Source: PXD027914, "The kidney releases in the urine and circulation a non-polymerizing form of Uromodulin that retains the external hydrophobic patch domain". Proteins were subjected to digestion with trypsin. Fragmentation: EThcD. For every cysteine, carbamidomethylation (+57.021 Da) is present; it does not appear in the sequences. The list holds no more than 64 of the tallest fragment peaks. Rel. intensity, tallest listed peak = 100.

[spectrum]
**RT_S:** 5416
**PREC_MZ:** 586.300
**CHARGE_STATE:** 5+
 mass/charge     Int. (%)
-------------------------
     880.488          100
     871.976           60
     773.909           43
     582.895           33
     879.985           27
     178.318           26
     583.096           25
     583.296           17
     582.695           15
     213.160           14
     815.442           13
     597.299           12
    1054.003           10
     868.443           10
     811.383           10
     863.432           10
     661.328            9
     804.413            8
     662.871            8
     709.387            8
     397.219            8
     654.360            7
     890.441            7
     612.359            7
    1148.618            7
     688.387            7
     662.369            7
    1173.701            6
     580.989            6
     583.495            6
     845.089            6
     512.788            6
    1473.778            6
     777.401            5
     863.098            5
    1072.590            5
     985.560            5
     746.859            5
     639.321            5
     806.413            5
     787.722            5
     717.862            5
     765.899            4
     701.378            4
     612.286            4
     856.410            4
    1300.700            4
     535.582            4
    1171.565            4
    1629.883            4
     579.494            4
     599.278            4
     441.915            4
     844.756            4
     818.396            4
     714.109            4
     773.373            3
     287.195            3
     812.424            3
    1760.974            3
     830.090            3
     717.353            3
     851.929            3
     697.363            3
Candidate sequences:
1) ELHDSSGLSIHAGNGEWIWRPLNNPK: fairly confident, 90%
Mods: none; Calculated monoisotopic mass: 2926.4474 Da; Intensity explained: 38%; Backbone bonds with an ion: 12 of 25; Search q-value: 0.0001
Assignments: 397.219 c3+, 441.915 y10+++, 512.788 y8++, 535.582 b16+++, 582.695 p-H2O^5, 582.895 p-NH3^5, 583.096 p-NH3^5 13C, 583.296 p-NH3^5 13C2, 583.495 p-NH3^5 13C3, 597.299 c11++, 599.278 c5+, 654.360 z10++, 661.328 c13++, 662.369 y10++, 662.871 y10++ 13C, 746.859 c15++, 777.401 z21+++, 804.413 z13++, 806.413 z22+++, 811.383 c16++, 812.424 y13++, 844.756 z23+++, 845.089 z23+++ 13C, 856.410 c8+, 863.098 c23+++, 863.432 c23+++ 13C, 868.443 z15++, 890.441 z24+++, 1054.003 c19++